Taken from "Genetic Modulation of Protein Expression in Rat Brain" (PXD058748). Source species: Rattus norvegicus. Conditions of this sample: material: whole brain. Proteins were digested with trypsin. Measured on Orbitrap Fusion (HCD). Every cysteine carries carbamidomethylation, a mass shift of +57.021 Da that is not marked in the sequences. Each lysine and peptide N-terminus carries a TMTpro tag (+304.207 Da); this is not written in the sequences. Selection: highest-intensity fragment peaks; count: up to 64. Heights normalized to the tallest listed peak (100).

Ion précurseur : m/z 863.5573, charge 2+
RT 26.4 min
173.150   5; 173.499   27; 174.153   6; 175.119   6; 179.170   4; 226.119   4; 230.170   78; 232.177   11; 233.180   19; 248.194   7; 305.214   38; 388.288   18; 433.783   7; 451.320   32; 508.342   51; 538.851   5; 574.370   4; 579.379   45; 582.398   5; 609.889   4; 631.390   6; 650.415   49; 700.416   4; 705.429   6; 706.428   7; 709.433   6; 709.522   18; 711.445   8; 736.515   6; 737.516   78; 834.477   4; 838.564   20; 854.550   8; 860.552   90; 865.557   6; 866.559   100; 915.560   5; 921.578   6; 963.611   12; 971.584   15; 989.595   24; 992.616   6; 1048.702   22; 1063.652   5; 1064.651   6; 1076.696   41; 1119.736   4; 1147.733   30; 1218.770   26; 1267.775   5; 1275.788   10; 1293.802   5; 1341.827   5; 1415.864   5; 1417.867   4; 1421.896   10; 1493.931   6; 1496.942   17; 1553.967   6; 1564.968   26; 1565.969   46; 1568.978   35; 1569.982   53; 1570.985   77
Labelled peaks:
451.320,y1+ +K
508.342,y2+ +G
579.379,y3+ +A
650.415,y4+ +A
860.552,y6+ +PI
989.595,y7+ +E
737.516,b1+ +K
866.559,b2+ +E
963.611,b3+ +P
1076.696,b4+ +I
538.851,b4++
1147.733,b5+ +A
574.370,b5++
1218.770,b6+ +A
609.889,b6++
1275.788,b7+ +G
971.584,y7-H2O+
709.522,a1+
838.564,a2+
1048.702,a4+
1119.736,a5+
854.550,p-H2O++
305.214,intact tag
Putative IDs:
* KEPIAAGK, 99%
Modifications: only the fixed ones
Calculated monoisotopic mass: 1725.0970 Da
Precursor error: +1.7 ppm
Share of listed intensity explained: 56%
Bond coverage: 7 of 7
Precursor neutral mass: 1725.100 Da
Order not fixed by the main ion series: none